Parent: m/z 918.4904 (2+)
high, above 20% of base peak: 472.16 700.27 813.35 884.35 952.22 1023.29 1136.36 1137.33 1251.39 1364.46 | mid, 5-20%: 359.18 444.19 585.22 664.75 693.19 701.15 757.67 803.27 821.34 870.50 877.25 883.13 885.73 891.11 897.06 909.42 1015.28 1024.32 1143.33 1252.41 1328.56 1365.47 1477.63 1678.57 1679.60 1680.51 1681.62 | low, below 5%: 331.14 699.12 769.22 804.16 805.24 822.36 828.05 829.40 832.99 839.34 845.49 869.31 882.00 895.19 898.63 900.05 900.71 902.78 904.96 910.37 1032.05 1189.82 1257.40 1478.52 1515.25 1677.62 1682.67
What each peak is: a1 at 331.14, b1 at 359.18, a2 at 444.19, b2 at 472.16, b3 at 585.22, y5 at 693.19, b4 at 700.27, b4 13C at 701.15, y6-18 at 803.27, b5 at 813.35, y6 at 821.34, y6 13C at 822.36, b6 at 884.35, precursor-18(2+) at 909.42, y7 at 952.22, b7 at 1015.28, y8 at 1023.29, y8 13C at 1024.32, y9 at 1136.36, y9 13C at 1137.33, b8 at 1143.33, y10 at 1251.39, y10 13C at 1252.41, b9 at 1257.40, b10 at 1328.56, y11 at 1364.46, y11 13C at 1365.47, y12 at 1477.63, y12 13C at 1478.52
Putative IDs:
* (tmt)-ELLDLAMQNAWFR - 99%
Mods: a TMT 6/10/11-plex tag on the N-terminus
Molecular formula: C81[13C]4H131N20[15N]O22S
Calculated monoisotopic mass: 1834.9603 Da
Intensity explained: 74%
Source protein: ATP-dependent RNA helicase DDX42 (DDX42, Q86XP3)
Taxon: Homo sapiens
Neutral mass: 1834.966 Da
Residues the ladder does not order: W11-R13

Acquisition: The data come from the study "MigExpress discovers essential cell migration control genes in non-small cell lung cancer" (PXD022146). The sample was taken from Homo sapiens. Sample details: material: cultured cells (cell lysate); medium: RPMI with 10% FBS. Peptides were produced with trypsin as the protease. Acquisition details: instrument Orbitrap Fusion Lumos, fragmentation CID. Fragment m/z values are accurate only to about 0.5.